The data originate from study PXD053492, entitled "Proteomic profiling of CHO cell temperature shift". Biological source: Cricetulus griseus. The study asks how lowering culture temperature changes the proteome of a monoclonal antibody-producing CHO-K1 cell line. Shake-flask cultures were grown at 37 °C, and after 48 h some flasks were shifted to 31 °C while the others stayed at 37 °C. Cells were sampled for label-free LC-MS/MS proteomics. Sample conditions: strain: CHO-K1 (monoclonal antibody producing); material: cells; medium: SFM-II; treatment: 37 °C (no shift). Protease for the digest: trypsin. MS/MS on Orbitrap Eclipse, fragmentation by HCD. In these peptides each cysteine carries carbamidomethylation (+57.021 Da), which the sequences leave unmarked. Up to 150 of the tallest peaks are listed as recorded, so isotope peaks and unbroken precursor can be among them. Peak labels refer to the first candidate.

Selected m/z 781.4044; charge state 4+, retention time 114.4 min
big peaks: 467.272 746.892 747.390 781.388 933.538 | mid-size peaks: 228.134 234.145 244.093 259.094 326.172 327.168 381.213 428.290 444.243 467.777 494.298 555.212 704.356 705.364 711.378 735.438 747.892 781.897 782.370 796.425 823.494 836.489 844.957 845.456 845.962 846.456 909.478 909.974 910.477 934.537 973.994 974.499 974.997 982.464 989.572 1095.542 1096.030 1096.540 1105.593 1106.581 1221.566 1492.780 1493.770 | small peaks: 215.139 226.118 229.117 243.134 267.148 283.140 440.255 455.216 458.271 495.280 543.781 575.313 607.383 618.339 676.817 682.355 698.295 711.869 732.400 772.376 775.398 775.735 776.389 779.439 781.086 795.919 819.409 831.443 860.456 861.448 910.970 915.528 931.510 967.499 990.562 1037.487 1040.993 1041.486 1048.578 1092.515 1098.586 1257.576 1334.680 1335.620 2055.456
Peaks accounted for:
- 234.145: y2 +SK
- 381.213: y3 +F
- 494.298: y4 +L
- 607.383: y5 +I
- 735.438: y6 +Q
- 836.489: y7 +T
- 933.538: y8 +P
- 467.272: y8++
- 1048.578: y9 +D
- 1105.593: y10 +G
- 618.339: b11++
- 711.378: b12++ +W
- 1492.780: b13 +A
- 746.892: b13++
- 844.957: b15++ +PV
- 909.478: b16++ +E
- 973.994: b17++ +E
- 1095.542: b20++ +AGD
- 915.528: y8-H2O
- 458.271: y8-H2O++
- 967.499: b9-H2O
- 229.117: int(VE)
- 244.093: int(AGD)
- 259.094: int(EE)
- 326.172: int(PVE)
- 327.168: int(PTQ)
- 455.216: int(PVEE)
- 467.777: y8++ 13C
- 747.390: b13++ 13C
- 747.892: b13++ 13C2
- 845.456: b15++ 13C
- 845.962: b15++ 13C2
- 846.456: b15++ 13C3
- 909.974: b16++ 13C
- 910.477: b16++ 13C2
- 910.970: b16++ 13C3
- 934.537: y8 13C
- 974.499: b17++ 13C
- 974.997: b17++ 13C2
Best match: VVEKDSDVLLHWAPVEEAGDPTQILFSK (99%)
Modifications: none | Error: -2.8 ppm | Explained intensity: 58% | Bond coverage: 15 of 27 | Neutral mass: 3121.588 Da